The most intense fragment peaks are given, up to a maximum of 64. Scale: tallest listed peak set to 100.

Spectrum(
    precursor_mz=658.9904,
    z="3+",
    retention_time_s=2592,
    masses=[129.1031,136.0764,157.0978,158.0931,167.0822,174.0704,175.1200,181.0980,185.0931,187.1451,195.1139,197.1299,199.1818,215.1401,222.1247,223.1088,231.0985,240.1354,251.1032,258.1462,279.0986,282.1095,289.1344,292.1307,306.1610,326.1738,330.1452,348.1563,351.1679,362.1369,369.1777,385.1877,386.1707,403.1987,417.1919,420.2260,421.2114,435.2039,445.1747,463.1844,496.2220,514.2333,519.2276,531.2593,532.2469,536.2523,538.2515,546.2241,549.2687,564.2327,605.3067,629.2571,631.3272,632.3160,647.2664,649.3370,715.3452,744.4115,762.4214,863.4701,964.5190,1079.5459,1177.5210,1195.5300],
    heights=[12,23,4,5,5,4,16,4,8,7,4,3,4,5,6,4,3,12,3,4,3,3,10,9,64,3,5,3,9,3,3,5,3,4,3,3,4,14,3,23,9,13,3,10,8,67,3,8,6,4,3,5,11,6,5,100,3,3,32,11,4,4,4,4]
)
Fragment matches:
immonium Y	136.08
internal-PS-CO	157.10
y1-NH3	158.09
internal-PS-H2O	167.08
y1	175.12
internal-PS	185.09
internal-TI-CO	187.15
internal-TI-H2O	197.13
internal-TI	215.14
internal-SY-CO	223.11
internal-TE	231.10
b2-H2O	240.14
internal-SY	251.10
b2	258.15
internal-YD	279.10
y2-NH3	289.13
internal-YQ	292.13
y2	306.16
internal-PSY-H2O	330.15
internal-PSY	348.16
internal-TEM	362.14
b3-H2O	403.20
y3-H2O	417.19
internal-KYQ	420.23
b3	421.21
y3	435.20
internal-PSYD	463.18
y4-NH3	519.23
b4-H2O	531.26
b4-NH3	532.25
y4	536.25
b4	549.27
internal-PSYDT	564.23
y5-H2O	631.33
y5-NH3	632.32
y5	649.34
b6-H2O	715.35
y6-H2O	744.41
y6	762.42
y7	863.47
y8	964.52
y9	1079.55
b10-H2O	1195.53
Peptide: EKYQPSYDTTILTEMR
Match confidence: confident, 99%
Mods: none
Share of listed intensity explained: 82%
Backbone bonds with an ion: 12 of 15
Protein match: Upstream-binding protein 1 (UBP1, Q9NZI7)
Protein positions: 260-275
Protein's organism: Homo sapiens
Residues whose order the peaks leave open: E1-K2, P5-Y7

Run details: Species of origin: Homo sapiens. The proteins underwent trypsin digestion. Fragmentation mode: HCD.